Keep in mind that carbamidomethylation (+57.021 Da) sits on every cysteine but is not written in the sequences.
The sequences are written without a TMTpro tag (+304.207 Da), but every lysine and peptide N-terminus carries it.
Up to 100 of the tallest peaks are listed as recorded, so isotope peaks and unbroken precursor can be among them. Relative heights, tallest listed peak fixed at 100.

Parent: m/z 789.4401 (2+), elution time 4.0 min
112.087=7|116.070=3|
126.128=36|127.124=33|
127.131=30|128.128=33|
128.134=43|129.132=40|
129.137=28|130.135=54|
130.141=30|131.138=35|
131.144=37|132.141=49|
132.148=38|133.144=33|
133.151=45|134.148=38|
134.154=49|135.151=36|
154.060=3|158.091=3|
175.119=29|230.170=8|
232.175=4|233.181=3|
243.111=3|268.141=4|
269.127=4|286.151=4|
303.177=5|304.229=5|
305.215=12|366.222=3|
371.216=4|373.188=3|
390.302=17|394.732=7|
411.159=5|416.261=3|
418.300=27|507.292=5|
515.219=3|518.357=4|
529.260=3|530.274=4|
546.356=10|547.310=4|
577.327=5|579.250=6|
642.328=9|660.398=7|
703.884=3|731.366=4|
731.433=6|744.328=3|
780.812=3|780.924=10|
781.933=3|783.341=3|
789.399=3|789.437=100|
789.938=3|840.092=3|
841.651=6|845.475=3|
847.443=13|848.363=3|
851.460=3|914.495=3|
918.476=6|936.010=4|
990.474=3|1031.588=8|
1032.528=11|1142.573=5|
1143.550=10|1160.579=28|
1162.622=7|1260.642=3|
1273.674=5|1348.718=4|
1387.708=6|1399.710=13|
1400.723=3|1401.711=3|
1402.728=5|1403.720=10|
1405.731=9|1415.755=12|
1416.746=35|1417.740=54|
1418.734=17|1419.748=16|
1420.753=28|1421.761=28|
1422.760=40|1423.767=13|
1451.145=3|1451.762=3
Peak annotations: y1+ at 175.119, y2+ at 303.177, y3+ at 416.261, y4+ at 547.310, y8+ at 847.443, y9+ at 918.476, y10+ at 1032.528, y11+ at 1160.579, b1+ at 418.300, b2+ at 546.356, b3+ at 660.398, b4+ at 731.433, b6+ at 845.475, b8+ at 1031.588, b9+ at 1162.622, y1-NH3+ at 158.091, y2-NH3+ at 286.151, y4-NH3+ at 530.274, y11-H2O+ at 1142.573, y11-NH3+ at 1143.550, b7-H2O+ at 914.495, a1+ at 390.302, a2+ at 518.357, precursor-NH3++ at 780.924, precursor++ at 789.437, internal MIQ at 373.188, imm R-NH3 at 112.087, intact tag at 305.215, tag reporter at 126.128, tag reporter at 127.124, tag reporter at 127.131, tag reporter at 128.128, tag reporter at 128.134, tag reporter at 129.132, tag reporter at 129.137, tag reporter at 130.135, tag reporter at 130.141, tag reporter at 131.138, tag reporter at 131.144, tag reporter at 132.141, tag reporter at 132.148, tag reporter at 133.144, tag reporter at 133.151, tag reporter at 134.148, tag reporter at 134.154, tag reporter at 135.151, precursor++ M+1 at 789.938
Potential peptides:
* IQNAGGSVMIQR | 0.99
PTMs: only the fixed ones; Molecular formula: C60[13C]7H117N19[15N]2O20S; Monoisotopic mass: 1576.8680 Da; Mass error: -1.5 ppm; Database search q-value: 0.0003

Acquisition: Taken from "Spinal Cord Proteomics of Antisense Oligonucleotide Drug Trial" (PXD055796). The sample is from Homo sapiens. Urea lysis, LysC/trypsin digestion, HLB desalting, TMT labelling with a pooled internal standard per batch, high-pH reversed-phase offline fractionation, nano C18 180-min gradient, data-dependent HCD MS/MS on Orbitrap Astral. Protease used: trypsin. Instrument used: Orbitrap Astral. Fragmentation used: HCD.